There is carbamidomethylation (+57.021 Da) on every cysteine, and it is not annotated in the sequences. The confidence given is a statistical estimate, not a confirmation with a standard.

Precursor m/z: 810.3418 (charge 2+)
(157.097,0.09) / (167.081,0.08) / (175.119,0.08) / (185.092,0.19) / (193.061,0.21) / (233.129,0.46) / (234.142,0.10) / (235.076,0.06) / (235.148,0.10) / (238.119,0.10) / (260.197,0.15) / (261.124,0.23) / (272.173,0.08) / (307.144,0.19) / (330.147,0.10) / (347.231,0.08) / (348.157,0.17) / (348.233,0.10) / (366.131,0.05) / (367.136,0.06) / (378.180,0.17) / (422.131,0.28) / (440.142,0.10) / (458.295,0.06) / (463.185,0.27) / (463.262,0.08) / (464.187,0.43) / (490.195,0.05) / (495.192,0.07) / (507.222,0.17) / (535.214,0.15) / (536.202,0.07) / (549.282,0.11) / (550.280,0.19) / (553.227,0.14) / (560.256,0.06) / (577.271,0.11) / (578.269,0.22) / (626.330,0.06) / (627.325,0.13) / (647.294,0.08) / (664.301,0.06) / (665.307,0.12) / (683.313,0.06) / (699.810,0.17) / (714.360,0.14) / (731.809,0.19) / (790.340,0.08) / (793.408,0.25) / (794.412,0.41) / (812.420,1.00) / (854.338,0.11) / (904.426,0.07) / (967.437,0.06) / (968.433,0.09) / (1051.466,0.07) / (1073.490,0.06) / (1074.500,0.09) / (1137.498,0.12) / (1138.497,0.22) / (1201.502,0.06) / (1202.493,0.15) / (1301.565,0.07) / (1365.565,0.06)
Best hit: ASPYSM[Oxidation]IEM[Oxidation]AEACK [0.90]
Modified residues: oxidation on M6 and oxidation on M9 | Monoisotopic mass: 1618.6677 Da | Precursor error: +0.8 ppm | Intensity explained: 15% | Cleavages seen: 7 of 13 | Protein: Gephyrin (BmGphn, A0A2Z6BY24) | Protein positions: 191-204 | Observed mass: 1618.669 Da
Fragment assignments:
578.27	y5
307.14	y2
507.22	y4
378.18	y3
1137.50	y10-CH4SO
854.34	y7
238.12	b3-H2O
790.34	y7-CH4SO
560.26	y5-H2O
967.44	y8
1201.50	y10
490.20	y4-NH3

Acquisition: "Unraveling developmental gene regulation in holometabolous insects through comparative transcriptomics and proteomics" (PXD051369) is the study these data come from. Taxonomy: Bombyx mori. Recorded for this sample: material: whole animal; time: egg, freshly laid (white); stage: egg. The enzyme used for digestion was trypsin. The fragmentation method was HCD, and the measurements were made on Orbitrap Exploris 480.